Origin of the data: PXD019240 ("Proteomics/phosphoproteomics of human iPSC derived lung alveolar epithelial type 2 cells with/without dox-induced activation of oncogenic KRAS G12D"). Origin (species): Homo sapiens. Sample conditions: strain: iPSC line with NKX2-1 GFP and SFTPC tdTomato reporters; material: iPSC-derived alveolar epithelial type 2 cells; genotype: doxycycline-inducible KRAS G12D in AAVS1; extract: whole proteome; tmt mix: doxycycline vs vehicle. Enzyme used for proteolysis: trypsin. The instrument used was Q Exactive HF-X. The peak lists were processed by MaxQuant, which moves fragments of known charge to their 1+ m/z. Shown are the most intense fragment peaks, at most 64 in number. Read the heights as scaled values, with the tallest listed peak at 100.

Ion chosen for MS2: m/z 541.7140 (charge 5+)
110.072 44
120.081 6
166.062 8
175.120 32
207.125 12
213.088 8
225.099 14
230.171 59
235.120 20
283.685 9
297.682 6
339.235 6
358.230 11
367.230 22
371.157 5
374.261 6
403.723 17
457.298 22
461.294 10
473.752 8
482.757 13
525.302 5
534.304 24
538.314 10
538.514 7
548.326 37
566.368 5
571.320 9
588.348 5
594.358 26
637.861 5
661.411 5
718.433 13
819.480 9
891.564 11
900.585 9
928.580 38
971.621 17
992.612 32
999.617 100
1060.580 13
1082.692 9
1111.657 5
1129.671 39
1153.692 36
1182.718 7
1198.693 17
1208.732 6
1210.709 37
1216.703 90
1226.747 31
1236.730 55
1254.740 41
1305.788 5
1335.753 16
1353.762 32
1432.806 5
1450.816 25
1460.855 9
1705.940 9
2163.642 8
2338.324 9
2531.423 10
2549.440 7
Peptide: (+229.16)-HFGK(+229.16)APGTPHSHTK(+229.16)PYVR (confidence 99%)
Modified residues: a TMT 6/10/11-plex tag on the N-terminus, a TMT 6/10/11-plex tag on K4 and a TMT 6/10/11-plex tag on K14; Formula: C116[13C]12H197N32[15N]3O29; Calculated monoisotopic mass: 2703.5330 Da; Precursor error: +0.2 ppm; Intensity explained: 72%; Bond coverage: 13 of 17
Peak identities:
110.07	immonium H
120.08	immonium F
175.12	y1
207.13	int. PH-CO
225.10	int. HS
230.17	tag ion
235.12	int. PH
339.24	a1
367.23	b1
534.30	y4
538.31	p-NH3^5
538.51	p-NH3^5 iso1
571.32	b3
891.56	y5
900.59	a4
928.58	b4
971.62	a5
992.61	y6
999.62	b5
1111.66	y7-H2O
1129.67	y7
1153.69	b7
1198.69	y8-H2O
1216.70	y8
1226.75	a8
1236.73	b8-H2O
1254.74	b8
1335.75	y9-H2O
1353.76	y9
1432.81	y10-H2O
1450.82	y10
1705.94	y13
2338.32	y17